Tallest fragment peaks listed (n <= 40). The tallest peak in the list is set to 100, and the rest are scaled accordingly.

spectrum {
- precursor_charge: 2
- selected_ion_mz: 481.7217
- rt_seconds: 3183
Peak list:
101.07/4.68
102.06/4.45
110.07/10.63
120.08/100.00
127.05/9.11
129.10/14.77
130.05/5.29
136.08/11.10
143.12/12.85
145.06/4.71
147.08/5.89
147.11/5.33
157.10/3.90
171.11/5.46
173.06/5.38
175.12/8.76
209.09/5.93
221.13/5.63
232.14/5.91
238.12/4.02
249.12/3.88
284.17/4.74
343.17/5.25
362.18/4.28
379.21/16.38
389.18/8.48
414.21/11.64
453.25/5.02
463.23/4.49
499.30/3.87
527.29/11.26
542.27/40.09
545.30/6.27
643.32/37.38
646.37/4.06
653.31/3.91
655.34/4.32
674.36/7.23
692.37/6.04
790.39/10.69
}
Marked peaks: 175.12 -> y1; 232.14 -> y2; 379.21 -> y3; 542.27 -> y4; 643.32 -> y5; 790.39 -> y6; 173.06 -> b2; 362.18 -> y3-17; 145.06 -> a2; 221.13 -> internal-FT-28; 249.12 -> internal-FT; 120.08 -> imm F; 136.08 -> imm Y
Candidates, best first:
1. GN(+0.98)FTYFGR | 98%
Modified residues: deamidation on N2; Calculated monoisotopic mass: 961.4294 Da; Share of listed intensity explained: 59%; Bonds covered: 6 of 7; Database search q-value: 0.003; Order not shown by the fragments: G1-N2

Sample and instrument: Protein cleavage by trypsin. Instrument: Orbitrap Exploris 480; fragmentation: HCD.